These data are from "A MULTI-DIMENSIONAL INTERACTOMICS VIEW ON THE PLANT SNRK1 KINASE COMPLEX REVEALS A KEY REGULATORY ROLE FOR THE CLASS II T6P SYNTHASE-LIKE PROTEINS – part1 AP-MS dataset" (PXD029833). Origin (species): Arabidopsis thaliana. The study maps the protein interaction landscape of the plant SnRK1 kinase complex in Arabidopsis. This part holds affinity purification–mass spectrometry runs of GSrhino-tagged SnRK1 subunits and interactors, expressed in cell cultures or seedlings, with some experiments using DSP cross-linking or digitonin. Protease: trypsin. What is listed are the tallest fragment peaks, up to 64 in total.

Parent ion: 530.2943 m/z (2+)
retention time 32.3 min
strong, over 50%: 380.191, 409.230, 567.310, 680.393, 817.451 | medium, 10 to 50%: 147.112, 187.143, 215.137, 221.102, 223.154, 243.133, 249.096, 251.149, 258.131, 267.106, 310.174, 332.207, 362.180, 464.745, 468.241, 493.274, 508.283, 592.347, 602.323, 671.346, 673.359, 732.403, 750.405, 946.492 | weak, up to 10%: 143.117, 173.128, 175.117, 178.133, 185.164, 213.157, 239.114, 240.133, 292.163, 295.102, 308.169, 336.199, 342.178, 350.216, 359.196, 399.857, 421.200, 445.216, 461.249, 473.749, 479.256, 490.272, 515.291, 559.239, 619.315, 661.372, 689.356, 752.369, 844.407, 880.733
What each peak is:
y(1) +K: 147.11
y(2) +Y: 310.17
y(5) +IGS: 567.31
y(6) +I: 680.39
b(2) +HE: 267.11
b(3) +L: 380.19
b(4) +I: 493.27
b(7) +IGS: 750.41
y(2)-H2O: 292.16
b(2)-H2O: 249.10
b(3)-H2O: 362.18
b(7)-H2O: 732.40
a(2): 239.11
internal-EL-CO: 215.14
internal-EL: 243.13
Putative peptide: HELIIGSYK
Estimated confidence: very likely, 95%
Molecular formula: C49H78N12O14 | Precursor mass error: -1.9 ppm